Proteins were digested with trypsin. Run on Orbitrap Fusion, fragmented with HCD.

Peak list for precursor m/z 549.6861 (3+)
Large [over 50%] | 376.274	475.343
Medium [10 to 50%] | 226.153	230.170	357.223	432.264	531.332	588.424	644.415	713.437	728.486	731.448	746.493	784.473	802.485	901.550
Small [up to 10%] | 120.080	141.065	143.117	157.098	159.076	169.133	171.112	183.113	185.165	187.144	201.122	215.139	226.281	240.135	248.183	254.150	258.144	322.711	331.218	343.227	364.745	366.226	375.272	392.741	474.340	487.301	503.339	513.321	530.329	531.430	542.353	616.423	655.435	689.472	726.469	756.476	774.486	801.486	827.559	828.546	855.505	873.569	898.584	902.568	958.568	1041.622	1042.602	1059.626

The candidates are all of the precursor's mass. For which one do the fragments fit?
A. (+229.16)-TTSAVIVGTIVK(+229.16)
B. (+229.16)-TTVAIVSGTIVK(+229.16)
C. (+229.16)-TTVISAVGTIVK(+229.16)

It is C, (+229.16)-TTVISAVGTIVK(+229.16). Totals of matched b and y ions: 11 for A, 11 for B and 14 for C.

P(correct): 99%
Assignments:
internal-SA-H2O: 141.065
internal-AV-CO: 143.117
internal-VG: 157.098
internal-SA: 159.076
internal-AV: 171.112
internal-TV-H2O: 183.113
internal-TI-CO: 187.144
internal-TV: 201.122
internal-TI: 215.139
intact tag: 230.170
internal-SAV-H2O: 240.135
internal-SAV: 258.144
b1: 331.218
y5-H2O++: 364.745
y1: 376.274
b2: 432.264
y2: 475.343
a3: 503.339
b3-H2O: 513.321
b3: 531.332
y3: 588.424
a4: 616.423
b4: 644.415
y4: 689.472
b5-H2O: 713.437
y5-H2O: 728.486
b5: 731.448
y5: 746.493
a6: 774.486
b6-H2O: 784.473
b6: 802.485
y6-H2O: 827.559
y7-H2O: 898.584
b7: 901.550
b8: 958.568
b9: 1059.626